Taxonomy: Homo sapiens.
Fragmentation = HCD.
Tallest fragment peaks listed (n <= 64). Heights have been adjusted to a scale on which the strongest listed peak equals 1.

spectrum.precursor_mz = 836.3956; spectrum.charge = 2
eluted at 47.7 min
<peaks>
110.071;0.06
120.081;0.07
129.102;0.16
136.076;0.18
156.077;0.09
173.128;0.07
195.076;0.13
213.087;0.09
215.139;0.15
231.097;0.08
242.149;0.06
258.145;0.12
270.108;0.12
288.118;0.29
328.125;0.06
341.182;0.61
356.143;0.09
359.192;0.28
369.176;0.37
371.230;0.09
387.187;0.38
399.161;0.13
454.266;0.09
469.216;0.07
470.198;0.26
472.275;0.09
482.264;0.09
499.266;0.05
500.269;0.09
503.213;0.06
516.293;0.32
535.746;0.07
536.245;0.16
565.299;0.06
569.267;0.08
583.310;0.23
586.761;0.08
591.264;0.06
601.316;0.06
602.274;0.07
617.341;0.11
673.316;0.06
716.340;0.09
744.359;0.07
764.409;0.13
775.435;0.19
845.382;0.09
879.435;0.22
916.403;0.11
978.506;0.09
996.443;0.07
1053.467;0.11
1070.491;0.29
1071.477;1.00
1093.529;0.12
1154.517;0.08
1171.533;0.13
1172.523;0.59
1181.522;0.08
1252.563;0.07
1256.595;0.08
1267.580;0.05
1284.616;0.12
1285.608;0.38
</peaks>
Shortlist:
* ETGVITPEEFVAAGDH - very high, 99%
Mods: none
Molecular formula: C73H110N18O27
Intensity explained: 62%
Bond coverage: 12 of 15
Protein: Ubiquitin-like-conjugating enzyme ATG3 (ATG3, Q9NT62)
Species: Homo sapiens
Order not shown by the fragments: E1-T2, P7-E8, G14-D15
Ion assignments: 110.071 imm. H | 120.081 imm. F | 156.077 y1 | 213.087 b2-H2O | 215.139 int(IT) | 231.097 b2 | 242.149 int(VAA) | 258.145 int(TGV) | 270.108 b3-H2O | 288.118 b3 | 328.125 y3 | 356.143 int(PEE) | 359.192 a4 | 369.176 b4-H2O | 371.230 int(TGVI) | 387.187 b4 | 399.161 y4 | 470.198 y5 | 472.275 a5 | 482.264 b5-H2O | 500.269 b5 | 503.213 int(PEEF) | 536.245 y10^2 | 569.267 y6 | 583.310 b6-H2O | 586.761 y11^2 | 601.316 b6 | 673.316 int(PEEFVA) | 716.340 y7 | 845.382 y8 | 1053.467 y10-H2O | 1071.477 y10 | 1154.517 y11-H2O | 1172.523 y11 | 1267.580 y12-H2O | 1285.608 y12